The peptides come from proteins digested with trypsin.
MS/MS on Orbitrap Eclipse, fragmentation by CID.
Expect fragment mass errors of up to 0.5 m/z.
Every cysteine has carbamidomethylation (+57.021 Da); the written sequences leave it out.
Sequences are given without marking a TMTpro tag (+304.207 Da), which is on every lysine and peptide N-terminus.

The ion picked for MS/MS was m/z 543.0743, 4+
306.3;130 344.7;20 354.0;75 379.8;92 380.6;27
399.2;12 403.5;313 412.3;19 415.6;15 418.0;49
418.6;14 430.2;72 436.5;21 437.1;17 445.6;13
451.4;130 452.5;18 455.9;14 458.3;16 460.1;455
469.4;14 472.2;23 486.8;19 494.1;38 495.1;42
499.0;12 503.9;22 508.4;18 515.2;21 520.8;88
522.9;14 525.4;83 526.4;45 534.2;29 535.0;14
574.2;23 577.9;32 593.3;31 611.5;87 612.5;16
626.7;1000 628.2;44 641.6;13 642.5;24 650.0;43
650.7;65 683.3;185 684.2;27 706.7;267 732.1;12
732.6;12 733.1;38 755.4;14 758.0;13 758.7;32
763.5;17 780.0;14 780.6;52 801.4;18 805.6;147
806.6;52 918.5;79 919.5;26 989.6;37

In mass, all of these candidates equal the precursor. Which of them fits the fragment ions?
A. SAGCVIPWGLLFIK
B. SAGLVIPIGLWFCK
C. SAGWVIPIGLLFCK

Option: C; peptide: SAGWVIPIGLLFCK. Totals of matched b and y ions: 5 for A, 7 for B and 14 for C.

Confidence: 99%
Labelled peaks: y(2)++ (306.3); y(3)++ (379.8); b(5)++ (403.5); y(4)++ (436.5); y(1)+ (451.4); y(1)+ M+1 (452.5); b(6)++ (460.1); y(7)++ (577.9); y(2)+ (611.5); y(2)+ M+1 (612.5); y(8)++ (626.7); b(10)++ (650.0); y(9)++ (683.3); b(11)++ (706.7); y(3)+ (758.7); b(5)+ (805.6); b(5)+ M+1 (806.6)